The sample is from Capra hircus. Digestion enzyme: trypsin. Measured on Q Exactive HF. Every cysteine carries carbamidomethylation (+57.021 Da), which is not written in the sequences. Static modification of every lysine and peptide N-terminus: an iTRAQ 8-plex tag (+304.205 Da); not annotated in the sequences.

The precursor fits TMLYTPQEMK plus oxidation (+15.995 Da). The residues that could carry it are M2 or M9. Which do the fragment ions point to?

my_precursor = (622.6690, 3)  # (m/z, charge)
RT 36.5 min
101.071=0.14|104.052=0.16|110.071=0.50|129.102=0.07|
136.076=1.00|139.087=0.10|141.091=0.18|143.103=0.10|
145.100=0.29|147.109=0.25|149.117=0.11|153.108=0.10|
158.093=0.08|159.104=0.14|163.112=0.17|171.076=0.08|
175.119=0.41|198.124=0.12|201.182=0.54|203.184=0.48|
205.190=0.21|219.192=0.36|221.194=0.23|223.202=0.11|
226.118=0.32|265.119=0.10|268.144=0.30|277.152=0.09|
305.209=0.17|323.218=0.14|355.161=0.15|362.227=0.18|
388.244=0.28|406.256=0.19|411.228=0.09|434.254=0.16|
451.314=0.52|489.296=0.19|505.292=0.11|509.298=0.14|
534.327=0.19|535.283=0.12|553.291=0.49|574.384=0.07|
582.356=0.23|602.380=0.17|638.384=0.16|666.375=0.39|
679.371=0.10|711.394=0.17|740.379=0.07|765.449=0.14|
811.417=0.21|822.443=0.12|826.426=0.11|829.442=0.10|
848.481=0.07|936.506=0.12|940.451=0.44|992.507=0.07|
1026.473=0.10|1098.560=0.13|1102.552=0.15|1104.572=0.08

M2 accounts for b2 at 553.291, y2 at 582.356 and b3 at 666.375, which M9 cannot do. So it is M2: TM(+15.99)LYTPQEMK.

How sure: confident
Identified fragments:
* 101.071 = Imm-Q
* 104.052 = Imm-M
* 136.076 = Imm-Y
* 305.209 = tag ion
* 355.161 = internal-PQE
* 406.256 = b1
* 411.228 = y4-H2O^2+
* 451.314 = y1
* 489.296 = b2-CH4SO
* 535.283 = b2-H2O
* 553.291 = b2
* 582.356 = y2
* 602.380 = b3-CH4SO
* 638.384 = a3
* 666.375 = b3
* 711.394 = y3
* 829.442 = b4
* 936.506 = y5